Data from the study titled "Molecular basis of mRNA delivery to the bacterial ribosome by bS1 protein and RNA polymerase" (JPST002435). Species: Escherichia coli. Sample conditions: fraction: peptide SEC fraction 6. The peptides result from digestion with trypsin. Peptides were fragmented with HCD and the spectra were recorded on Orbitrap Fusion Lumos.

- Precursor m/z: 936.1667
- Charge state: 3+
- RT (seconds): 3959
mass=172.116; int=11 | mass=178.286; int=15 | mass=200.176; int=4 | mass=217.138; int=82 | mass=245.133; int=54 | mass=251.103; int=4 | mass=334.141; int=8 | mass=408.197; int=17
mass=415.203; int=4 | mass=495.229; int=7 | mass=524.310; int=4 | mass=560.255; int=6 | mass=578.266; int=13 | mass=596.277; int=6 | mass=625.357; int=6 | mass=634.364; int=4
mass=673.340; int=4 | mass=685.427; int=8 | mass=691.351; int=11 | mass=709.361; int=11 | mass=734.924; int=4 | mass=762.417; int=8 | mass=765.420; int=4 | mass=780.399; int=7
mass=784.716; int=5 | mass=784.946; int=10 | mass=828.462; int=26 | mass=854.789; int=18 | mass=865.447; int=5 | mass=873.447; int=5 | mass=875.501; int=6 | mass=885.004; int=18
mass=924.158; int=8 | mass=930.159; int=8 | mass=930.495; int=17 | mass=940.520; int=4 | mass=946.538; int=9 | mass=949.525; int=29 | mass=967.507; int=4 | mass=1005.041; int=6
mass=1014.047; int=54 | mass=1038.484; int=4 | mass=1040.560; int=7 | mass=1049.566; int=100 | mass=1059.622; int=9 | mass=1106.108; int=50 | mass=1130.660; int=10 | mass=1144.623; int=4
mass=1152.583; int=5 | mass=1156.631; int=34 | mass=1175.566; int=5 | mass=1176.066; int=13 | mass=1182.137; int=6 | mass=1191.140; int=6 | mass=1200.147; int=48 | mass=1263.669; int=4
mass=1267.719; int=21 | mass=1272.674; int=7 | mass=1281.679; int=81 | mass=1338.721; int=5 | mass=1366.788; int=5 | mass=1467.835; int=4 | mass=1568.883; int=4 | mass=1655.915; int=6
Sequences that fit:
#1 MIYSTLAEELSTTVHALALHTYTIK 99%
Modified residues: none
Calculated monoisotopic mass: 2805.4623 Da
Mass error: +5.7 ppm
Explained intensity: 86%
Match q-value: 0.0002
Taxon: Escherichia coli
Peak identities:
a2	217.138
b2	245.133
int(YS)	251.103
b3	408.197
b4	495.229
y4	524.310
b5-H2O	578.266
b5	596.277
y5	625.357
y11^2+	634.364
b6-H2O	691.351
b6	709.361
y6	762.417
b7	780.399
y14^2+	784.946
y15^2+	828.462
y23^3+	854.789
y7	875.501
y16^2+	885.004
parent-H2O^3+	930.159
parent-NH3^3+	930.495
y17-H2O^2+	940.520
y8	946.538
y17^2+	949.525
y18-H2O^2+	1005.041
y18^2+	1014.047
b9	1038.484
y19-H2O^2+	1040.560
y19^2+	1049.566
y9	1059.622
y20^2+	1106.108
y10	1130.660
y21^2+	1156.631
y22-H2O^2+	1191.140
y22^2+	1200.147
y11	1267.719
y23-H2O^2+	1272.674
y23^2+	1281.679
y12	1366.788
y13	1467.835
y14	1568.883
y15	1655.915